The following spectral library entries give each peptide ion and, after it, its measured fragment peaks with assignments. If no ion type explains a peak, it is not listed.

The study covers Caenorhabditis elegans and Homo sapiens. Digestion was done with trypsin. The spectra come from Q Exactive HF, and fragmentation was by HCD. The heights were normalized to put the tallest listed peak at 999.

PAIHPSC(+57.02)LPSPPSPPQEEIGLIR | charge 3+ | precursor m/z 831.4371
175.118 (int. 345) y1
185.091 (int. 298) int. PS
195.112 (int. 221) int. PP
235.118 (int. 138) int. HP
264.134 (int. 367) int. PSP-H2O
282.145 (int. 615) int. PSP
379.199 (int. 106) int. PSPP
419.239 (int. 511) b4
458.205 (int. 178) int. PSC(+57.02)L
458.309 (int. 171) y4
527.798 (int. 167) y9++
571.393 (int. 211) y5
576.323 (int. 829) y10++
700.432 (int. 145) y6
716.892 (int. 956) y13++
763.352 (int. 277) b7
829.471 (int. 212) y7
876.439 (int. 764) b8
1032.528 (int. 130) a10
1042.514 (int. 659) b10-H2O
1054.588 (int. 783) y9
1060.520 (int. 584) b10
1151.639 (int. 999) y10
1238.670 (int. 370) y11
1323.649 (int. 204) b13-H2O
1335.720 (int. 868) y12
1341.663 (int. 210) b13
1432.783 (int. 135) y13
1433.788 (int. 161) y13 isotope
Confidence in the match: very strong

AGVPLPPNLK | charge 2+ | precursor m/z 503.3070
70.065 (int. 466) immonium P
72.081 (int. 877) immonium V
84.081 (int. 58) immonium K-NH3
86.096 (int. 169) immonium L/I
129.066 (int. 41) b2
129.102 (int. 100) y1-H2O
130.086 (int. 35) y1-NH3
147.113 (int. 88) y1
169.133 (int. 14) int. VP-CO
183.149 (int. 750) int. PL-CO
197.128 (int. 17) int. VP
200.139 (int. 21) a3
211.144 (int. 443) int. PL
228.134 (int. 51) b3
260.196 (int. 39) y2
309.154 (int. 28) int. PPN
325.186 (int. 23) b4
374.242 (int. 17) y3
407.265 (int. 38) int. VPLP
422.238 (int. 45) int. LPPN
471.291 (int. 86) y4
568.344 (int. 999) y5
681.426 (int. 55) y6
778.478 (int. 86) y7
Confidence in the match: very strong